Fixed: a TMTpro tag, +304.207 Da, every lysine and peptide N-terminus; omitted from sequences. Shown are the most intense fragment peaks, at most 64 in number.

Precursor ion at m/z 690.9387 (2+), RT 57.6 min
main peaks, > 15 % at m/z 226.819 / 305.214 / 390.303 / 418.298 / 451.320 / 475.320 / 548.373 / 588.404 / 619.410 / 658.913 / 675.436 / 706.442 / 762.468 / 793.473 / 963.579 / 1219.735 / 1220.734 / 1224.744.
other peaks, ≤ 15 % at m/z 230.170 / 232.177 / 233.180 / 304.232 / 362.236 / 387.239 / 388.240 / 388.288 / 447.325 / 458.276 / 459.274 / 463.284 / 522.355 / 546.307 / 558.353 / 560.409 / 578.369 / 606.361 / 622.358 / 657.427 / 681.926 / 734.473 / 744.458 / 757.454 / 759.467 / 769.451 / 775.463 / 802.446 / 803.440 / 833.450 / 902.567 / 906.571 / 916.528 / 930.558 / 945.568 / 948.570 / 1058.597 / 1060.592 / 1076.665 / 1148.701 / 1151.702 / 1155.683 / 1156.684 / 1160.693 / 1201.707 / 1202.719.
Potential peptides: {"IGLSSPAK": "99%"}
PTMs: only the fixed ones; Monoisotopic mass: 1379.8633 Da; Share of listed intensity explained: 51%; Cleavages seen: 7 of 7; Measured neutral mass: 1379.863 Da
Fragment assignments: 619.410 [y3], 418.298 [b1], 963.579 [y7], 475.320 [b2], 762.468 [b5], 793.473 [y5], 588.404 [b3], 451.320 [y1], 706.442 [y4], 675.436 [b4], 305.214 [cleaved tag], 390.303 [a1], 775.463 [y5-H2O], 744.458 [b5-H2O], 930.558 [b7], 560.409 [a3], 734.473 [a5], 447.325 [a2], 657.427 [b4-H2O], 522.355 [y2], 902.567 [a7], 945.568 [y7-H2O]

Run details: Proteins were cut into peptides with trypsin. Recorded on Orbitrap Fusion Lumos.